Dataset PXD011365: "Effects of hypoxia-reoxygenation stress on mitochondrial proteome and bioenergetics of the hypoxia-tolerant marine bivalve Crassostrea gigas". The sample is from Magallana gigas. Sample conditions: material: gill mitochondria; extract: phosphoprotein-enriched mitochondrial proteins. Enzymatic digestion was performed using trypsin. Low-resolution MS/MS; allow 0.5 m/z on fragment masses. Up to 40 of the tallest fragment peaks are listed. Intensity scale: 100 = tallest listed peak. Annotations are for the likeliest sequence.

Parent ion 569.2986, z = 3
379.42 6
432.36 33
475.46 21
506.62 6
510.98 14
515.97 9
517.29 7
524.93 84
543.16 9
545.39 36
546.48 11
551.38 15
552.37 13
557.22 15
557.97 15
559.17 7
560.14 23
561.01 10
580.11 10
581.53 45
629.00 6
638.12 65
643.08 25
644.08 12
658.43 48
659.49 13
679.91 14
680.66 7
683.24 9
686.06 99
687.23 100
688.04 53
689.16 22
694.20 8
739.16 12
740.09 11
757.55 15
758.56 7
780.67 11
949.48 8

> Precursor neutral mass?
1704.874 Da, calculated as (m/z − 1.00728) × 3.

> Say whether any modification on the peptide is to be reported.
Yes, this peptide carries carbamidomethylation on C7.

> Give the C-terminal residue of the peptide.
Lysine (K)

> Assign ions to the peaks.
432.36,y4
545.39,y5 +I
658.43,y6 +L
757.55,y7 +V
379.42,y7^2
949.48,b8
475.46,b8^2
524.93,b9^2 +V
581.53,b10^2 +L
638.12,b11^2 +I
780.67,b14^2 +PGM
515.97,b9-18^2
629.00,b11-18^2
546.48,y5 iso1
659.49,y6 iso1
758.56,y7 iso1

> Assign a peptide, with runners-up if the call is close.
RFGLEGC[+57.0215]EVLIPGMK, very strong, 99%

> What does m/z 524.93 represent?
For m/z 524.93, the assignment is b9^2: the first 9 residues (RFGLEGCEV), charge 2+.

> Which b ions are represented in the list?
b8, b9, b10, b11 and b14.